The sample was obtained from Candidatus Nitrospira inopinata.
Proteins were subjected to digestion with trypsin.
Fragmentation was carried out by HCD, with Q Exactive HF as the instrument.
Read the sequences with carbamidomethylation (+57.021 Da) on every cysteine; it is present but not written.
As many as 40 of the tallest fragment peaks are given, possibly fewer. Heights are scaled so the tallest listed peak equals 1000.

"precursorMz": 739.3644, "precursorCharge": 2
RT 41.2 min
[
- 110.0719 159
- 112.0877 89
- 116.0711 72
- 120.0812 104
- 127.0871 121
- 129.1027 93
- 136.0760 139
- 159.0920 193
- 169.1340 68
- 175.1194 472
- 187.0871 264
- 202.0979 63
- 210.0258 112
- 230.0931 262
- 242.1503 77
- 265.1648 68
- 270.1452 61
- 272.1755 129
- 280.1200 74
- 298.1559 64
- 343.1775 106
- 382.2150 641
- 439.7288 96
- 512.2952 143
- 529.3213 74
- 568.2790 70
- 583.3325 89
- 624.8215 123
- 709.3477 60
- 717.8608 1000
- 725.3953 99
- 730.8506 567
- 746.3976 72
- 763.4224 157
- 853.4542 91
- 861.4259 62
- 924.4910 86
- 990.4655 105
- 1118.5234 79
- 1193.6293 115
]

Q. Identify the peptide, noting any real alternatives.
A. [+43.0058]-WLQEDYAPTRR
Confidence in the match: 90%

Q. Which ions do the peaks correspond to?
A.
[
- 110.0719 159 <n/a>
- 112.0877 89 <immonium R-NH3>
- 116.0711 72 <n/a>
- 120.0812 104 <n/a>
- 127.0871 121 <n/a>
- 129.1027 93 <n/a>
- 136.0760 139 <immonium Y>
- 159.0920 193 <immonium W>
- 169.1340 68 <n/a>
- 175.1194 472 <y1>
- 187.0871 264 <n/a>
- 202.0979 63 <a1>
- 210.0258 112 <n/a>
- 230.0931 262 <b1>
- 242.1503 77 <int. LQ>
- 265.1648 68 <n/a>
- 270.1452 61 <int. APT>
- 272.1755 129 <n/a>
- 280.1200 74 <n/a>
- 298.1559 64 <n/a>
- 343.1775 106 <b2>
- 382.2150 641 <y6++>
- 439.7288 96 <y7++>
- 512.2952 143 <y4-NH3>
- 529.3213 74 <y4>
- 568.2790 70 <y9++>
- 583.3325 89 <y5-NH3>
- 624.8215 123 <y10++>
- 709.3477 60 <n/a>
- 717.8608 1000 <n/a>
- 725.3953 99 <n/a>
- 730.8506 567 <prec-NH3++>
- 746.3976 72 <y6-NH3>
- 763.4224 157 <y6>
- 853.4542 91 <n/a>
- 861.4259 62 <y7-NH3>
- 924.4910 86 <n/a>
- 990.4655 105 <y8-NH3>
- 1118.5234 79 <y9-NH3>
- 1193.6293 115 <n/a>
]